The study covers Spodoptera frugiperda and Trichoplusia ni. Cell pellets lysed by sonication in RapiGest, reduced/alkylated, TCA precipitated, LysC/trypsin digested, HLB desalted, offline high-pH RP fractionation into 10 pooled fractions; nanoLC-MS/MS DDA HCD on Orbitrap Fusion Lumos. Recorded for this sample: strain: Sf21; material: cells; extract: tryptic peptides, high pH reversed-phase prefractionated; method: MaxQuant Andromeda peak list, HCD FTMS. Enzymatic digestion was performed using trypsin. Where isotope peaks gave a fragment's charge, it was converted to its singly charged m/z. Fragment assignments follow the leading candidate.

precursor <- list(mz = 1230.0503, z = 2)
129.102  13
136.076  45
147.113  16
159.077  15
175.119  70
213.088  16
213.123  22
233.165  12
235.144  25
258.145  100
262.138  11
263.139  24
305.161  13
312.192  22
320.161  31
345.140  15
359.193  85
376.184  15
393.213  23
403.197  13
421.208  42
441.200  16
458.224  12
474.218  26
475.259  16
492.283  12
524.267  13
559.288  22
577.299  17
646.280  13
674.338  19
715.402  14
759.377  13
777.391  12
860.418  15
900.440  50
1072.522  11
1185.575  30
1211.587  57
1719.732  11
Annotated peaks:
y(1): 147.113
y(2): 262.138
y(3): 359.193
y(4): 474.218
y(6): 674.338
y(7): 860.418
b(2): 159.077
b(3): 258.145
b(4): 421.208
b(6): 577.299
y(1)-H2O: 129.102
y(15)-CH4SO: 1719.732
b(4)-H2O: 403.197
b(6)-H2O: 559.288
a(4): 393.213
int. DP: 213.088
int. VY-CO: 235.144
int. VY: 263.139
int. GVY: 320.161
imm(Y): 136.076
First choice: TGVYVGVSNSETEEM(ox)WTVDPDK [90%]
PTMs: oxidation on M15
Mass error: +0.6 ppm
Backbone bonds with an ion: 10 of 21
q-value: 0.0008
Stretches of unproven order: T1-G2, V5-G6, V7-M15, T17-V18